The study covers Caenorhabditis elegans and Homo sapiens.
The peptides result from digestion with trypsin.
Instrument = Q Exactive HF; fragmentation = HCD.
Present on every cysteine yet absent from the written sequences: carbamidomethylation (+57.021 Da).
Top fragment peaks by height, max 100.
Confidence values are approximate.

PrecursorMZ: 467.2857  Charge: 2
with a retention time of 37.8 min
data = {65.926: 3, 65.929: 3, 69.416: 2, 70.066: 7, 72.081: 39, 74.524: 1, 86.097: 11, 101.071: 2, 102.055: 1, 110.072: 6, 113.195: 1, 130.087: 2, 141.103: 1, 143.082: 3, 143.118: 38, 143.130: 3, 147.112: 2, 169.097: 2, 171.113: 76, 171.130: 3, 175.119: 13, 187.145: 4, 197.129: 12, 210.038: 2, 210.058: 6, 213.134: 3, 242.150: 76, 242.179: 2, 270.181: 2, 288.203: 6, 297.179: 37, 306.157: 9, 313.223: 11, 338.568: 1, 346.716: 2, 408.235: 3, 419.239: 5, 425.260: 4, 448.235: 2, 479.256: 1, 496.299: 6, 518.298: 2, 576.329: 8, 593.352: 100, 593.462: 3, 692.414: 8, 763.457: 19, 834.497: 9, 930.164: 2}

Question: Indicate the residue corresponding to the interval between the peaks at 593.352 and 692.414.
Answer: That is a gap of 99.062, so it matches valine (V) (residue mass 99.068).

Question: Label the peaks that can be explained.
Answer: 70.07: immonium P, 72.08: immonium V, 86.10: immonium L/I, 110.07: immonium H, 141.10: internal-PA-CO, 143.08: internal-AA, 143.12: a2, 169.10: internal-PA, 171.11: b2, 175.12: y1, 197.13: internal-VP, 242.15: b3, 288.20: y2, 297.18: y5 2+, 306.16: internal-PAH, 346.72: y6 2+, 408.24: y3-NH3, 419.24: internal-PAHI, 425.26: y3, 496.30: y4, 576.33: y5-NH3, 593.35: y5, 692.41: y6, 763.46: y7, 834.50: y8

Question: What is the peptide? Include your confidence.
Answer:
1. VAAVPAHIR - 99%